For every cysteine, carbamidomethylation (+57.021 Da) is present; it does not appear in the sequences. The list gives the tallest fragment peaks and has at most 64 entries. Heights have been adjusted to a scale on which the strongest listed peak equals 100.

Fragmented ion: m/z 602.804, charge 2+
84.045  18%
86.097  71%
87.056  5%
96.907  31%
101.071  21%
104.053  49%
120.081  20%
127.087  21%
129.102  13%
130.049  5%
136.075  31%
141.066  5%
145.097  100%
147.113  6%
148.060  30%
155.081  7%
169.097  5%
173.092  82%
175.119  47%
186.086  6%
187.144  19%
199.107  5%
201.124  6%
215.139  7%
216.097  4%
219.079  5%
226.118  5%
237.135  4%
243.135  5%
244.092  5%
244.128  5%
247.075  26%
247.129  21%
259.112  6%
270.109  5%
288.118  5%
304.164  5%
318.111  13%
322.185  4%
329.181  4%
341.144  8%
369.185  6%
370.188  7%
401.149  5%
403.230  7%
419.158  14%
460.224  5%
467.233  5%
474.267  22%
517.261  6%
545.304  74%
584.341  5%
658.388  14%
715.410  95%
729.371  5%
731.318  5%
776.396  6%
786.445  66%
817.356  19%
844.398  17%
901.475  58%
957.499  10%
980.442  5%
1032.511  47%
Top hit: TAMDAGIAAVER
Match probability: 99%
Other contenders: none
Mods: none | Chemical formula: C49H85N15O18S | Theoretical neutral mass: 1203.5918 Da | Explained intensity: 67% | Bond coverage: 10 of 11 | Precursor neutral mass: 1203.593 Da
Peak annotations: imm. E-H2O 84.045 | imm. L/I 86.097 | imm. M 104.053 | a2 145.097 | b2-H2O 155.081 | b2 173.092 | y1 175.119 | internal MD-CO 219.079 | internal DAG 244.092 | internal MD 247.075 | y2 304.164 | internal AMD 318.111 | b4-H2O 401.149 | y3 403.230 | b4 419.158 | y4 474.267 | y5 545.304 | y6 658.388 | y7 715.410 | y8 786.445 | y9 901.475 | y10 1032.511

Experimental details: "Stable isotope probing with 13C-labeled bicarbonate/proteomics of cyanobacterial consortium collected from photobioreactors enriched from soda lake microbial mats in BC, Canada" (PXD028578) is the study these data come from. organism=Phormidium sp. OSCR. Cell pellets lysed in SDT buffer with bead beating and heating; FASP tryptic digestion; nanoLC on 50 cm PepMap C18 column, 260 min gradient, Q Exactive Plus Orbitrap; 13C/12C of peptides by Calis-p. Conditions of this sample: material: cell pellet; treatment: 13C-bicarbonate (2% 13C); setting: stirred photobioreactor, 16:8 h light:dark. Enzyme used for proteolysis: trypsin. How were the ions fragmented? By HCD.